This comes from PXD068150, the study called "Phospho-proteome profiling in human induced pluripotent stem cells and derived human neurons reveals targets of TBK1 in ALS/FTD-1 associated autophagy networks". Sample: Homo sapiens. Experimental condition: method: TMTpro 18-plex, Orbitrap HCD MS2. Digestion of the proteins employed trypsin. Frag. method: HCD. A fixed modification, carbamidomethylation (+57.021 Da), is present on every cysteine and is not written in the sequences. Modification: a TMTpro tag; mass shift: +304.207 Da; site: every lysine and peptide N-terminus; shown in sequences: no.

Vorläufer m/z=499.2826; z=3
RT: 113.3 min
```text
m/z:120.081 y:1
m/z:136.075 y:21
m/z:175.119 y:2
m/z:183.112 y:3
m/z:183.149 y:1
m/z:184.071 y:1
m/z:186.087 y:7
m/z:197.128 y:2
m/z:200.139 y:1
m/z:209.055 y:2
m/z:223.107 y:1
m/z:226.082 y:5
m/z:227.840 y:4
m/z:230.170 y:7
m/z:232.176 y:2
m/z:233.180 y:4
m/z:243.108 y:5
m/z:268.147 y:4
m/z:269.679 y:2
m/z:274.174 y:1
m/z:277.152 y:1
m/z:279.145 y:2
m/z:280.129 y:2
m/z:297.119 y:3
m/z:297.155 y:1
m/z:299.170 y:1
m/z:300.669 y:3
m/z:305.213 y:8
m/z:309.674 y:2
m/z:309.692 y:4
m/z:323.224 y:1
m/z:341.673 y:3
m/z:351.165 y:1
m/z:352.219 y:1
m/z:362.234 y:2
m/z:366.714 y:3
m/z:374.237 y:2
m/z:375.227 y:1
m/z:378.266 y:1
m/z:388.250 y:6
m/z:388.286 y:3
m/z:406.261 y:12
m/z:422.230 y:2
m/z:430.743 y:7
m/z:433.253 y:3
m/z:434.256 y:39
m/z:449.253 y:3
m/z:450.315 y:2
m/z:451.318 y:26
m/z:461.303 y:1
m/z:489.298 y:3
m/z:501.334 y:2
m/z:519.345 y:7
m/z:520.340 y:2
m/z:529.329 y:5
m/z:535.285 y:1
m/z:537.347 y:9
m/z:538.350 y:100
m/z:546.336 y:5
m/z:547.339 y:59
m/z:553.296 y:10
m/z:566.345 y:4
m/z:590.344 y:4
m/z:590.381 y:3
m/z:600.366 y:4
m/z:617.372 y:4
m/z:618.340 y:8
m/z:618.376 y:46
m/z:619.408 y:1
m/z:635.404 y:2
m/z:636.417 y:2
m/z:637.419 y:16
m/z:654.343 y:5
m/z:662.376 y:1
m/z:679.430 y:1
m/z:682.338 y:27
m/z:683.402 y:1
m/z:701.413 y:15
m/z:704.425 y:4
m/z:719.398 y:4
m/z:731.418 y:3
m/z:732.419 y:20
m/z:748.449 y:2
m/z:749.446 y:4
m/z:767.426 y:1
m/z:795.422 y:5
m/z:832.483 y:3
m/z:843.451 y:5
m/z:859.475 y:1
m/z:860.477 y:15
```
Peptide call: TM(+15.99)EIYSK
Chance of being right: 99%
Competing matches: none
Chemical formula: C54[13C]14H112N10[15N]4O20S
Bonds covered: 6 of 6
Taxon: Homo sapiens
Measured neutral mass: 1494.826 Da
Fragment annotation:
136.08,imm Y
269.68,y2²⁺
305.21,intact tag
378.27,a1
406.26,b1
451.32,y1
489.30,b2-CH4SO
520.34,y2-H2O
535.29,b2-H2O
538.35,y2
553.30,b2
618.34,b3-CH4SO
654.34,a3
682.34,b3
683.40,y3-H2O
701.41,y3
731.42,b4-CH4SO
767.43,a4
795.42,b4
Likely also present: ELANQVSK [z=3] - b2 547.34, b3 618.38, y3 637.42, b4 732.42, b5 860.48